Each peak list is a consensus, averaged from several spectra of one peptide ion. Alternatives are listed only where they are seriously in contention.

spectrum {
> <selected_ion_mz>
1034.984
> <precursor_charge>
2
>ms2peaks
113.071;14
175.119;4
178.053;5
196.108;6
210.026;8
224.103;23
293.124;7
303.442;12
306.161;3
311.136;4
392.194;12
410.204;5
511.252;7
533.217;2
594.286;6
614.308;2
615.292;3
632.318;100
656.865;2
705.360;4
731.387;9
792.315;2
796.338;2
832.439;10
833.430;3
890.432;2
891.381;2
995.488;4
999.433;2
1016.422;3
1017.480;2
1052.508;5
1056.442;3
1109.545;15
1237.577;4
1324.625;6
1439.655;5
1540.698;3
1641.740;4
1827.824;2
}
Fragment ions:
175.119,y1
306.161,y2
632.318,y5
731.387,y6
832.439,y7
995.488,y8
1052.508,y9
1109.545,y10
1324.625,y12
1439.655,y13
1540.698,y14
1641.740,y15
1017.480,b10
614.308,y5-H2O
615.292,y5-NH3
311.136,b3-H2O
410.204,b4-H2O
511.252,b5-H2O
1056.442,b11-H2O
833.430,y7 13C
Putative peptide: AQS[Acetyl]VTTDSQGGYTVPTQMR (0.99)
PTMs: acetylation on S3
Backbone bonds with an ion: 12 of 18
Residues whose order the peaks leave open: A1-V4, S8-Q9, P15-Q17

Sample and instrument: The sample was obtained from Escherichia coli. The peptide ions were fragmented by HCD.